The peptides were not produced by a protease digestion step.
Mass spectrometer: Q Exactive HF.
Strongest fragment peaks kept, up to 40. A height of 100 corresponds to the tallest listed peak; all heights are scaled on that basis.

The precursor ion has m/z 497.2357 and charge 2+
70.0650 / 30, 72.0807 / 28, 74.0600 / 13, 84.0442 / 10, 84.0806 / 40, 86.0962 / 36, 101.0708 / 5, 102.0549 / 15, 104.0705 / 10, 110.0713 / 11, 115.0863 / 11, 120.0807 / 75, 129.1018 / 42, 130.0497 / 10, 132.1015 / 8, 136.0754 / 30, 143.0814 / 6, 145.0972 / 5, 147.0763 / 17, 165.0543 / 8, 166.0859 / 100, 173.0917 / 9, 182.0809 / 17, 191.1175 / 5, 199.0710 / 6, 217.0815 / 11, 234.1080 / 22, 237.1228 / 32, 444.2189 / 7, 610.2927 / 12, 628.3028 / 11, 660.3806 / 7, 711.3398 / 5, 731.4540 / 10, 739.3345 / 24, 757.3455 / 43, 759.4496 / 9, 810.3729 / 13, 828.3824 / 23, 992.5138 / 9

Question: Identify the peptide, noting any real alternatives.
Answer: TARDPSEAF - 98%

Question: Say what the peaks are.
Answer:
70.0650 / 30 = immonium P, 72.0807 / 28 = ?, 74.0600 / 13 = a1, 84.0442 / 10 = immonium E-H2O, 84.0806 / 40 = ?, 86.0962 / 36 = ?, 101.0708 / 5 = ?, 102.0549 / 15 = immonium E, 104.0705 / 10 = ?, 110.0713 / 11 = ?, 115.0863 / 11 = ?, 120.0807 / 75 = immonium F, 129.1018 / 42 = ?, 130.0497 / 10 = ?, 132.1015 / 8 = ?, 136.0754 / 30 = ?, 143.0814 / 6 = ?, 145.0972 / 5 = a2, 147.0763 / 17 = ?, 165.0543 / 8 = ?, 166.0859 / 100 = y1, 173.0917 / 9 = b2, 182.0809 / 17 = ?, 191.1175 / 5 = ?, 199.0710 / 6 = internal SE-H2O, 217.0815 / 11 = internal SE, 234.1080 / 22 = ?, 237.1228 / 32 = y2, 444.2189 / 7 = b4, 610.2927 / 12 = b6-H2O, 628.3028 / 11 = b6, 660.3806 / 7 = ?, 711.3398 / 5 = ?, 731.4540 / 10 = ?, 739.3345 / 24 = b7-H2O, 757.3455 / 43 = b7, 759.4496 / 9 = ?, 810.3729 / 13 = b8-H2O, 828.3824 / 23 = b8, 992.5138 / 9 = ?

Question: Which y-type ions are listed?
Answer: y1 and y2.

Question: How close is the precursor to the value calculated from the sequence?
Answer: Error +0.5 ppm vs. calculated m/z 497.2354.